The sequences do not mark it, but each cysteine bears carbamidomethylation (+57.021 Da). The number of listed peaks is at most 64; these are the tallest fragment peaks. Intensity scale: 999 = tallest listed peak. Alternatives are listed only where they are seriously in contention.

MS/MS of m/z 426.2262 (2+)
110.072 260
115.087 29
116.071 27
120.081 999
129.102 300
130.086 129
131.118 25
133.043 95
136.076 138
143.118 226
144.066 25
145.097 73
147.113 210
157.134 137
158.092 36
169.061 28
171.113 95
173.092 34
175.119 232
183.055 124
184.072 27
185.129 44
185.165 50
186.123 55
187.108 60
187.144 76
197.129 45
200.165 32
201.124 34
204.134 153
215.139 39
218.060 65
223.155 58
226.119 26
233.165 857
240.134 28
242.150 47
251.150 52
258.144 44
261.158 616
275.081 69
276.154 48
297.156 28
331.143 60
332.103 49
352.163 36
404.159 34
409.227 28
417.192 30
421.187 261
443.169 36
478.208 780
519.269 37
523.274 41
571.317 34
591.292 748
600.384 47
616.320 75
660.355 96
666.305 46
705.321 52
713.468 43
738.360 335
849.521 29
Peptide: LFLGNCK [low, 50%]; else IFIGCGGK [low, 40%]; else other [very low, 10%]
The evidence is split between these peptides.
Precursor neutral mass: 850.438 Da
Annotated peaks (first sequence): 120.08 imm F; 129.10 y1-H2O; 130.09 y1-NH3; 133.04 imm C(cam); 143.12 LG-CO internal; 147.11 y1; 171.11 LG internal; 233.17 a2; 261.16 b2; 275.08 NC internal; 332.10 GNC internal; 404.16 y3-NH3; 421.19 y3; 478.21 y4; 591.29 y5; 738.36 y6

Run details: The study covers Spodoptera frugiperda and Trichoplusia ni. The sample: strain: Sf21; material: cells; extract: tryptic peptides, high pH reversed-phase prefractionated; method: MaxQuant Andromeda peak list, HCD FTMS. Digest: trypsin. Fragment m/z values are singly charged equivalents where a charge could be assigned, and as recorded otherwise.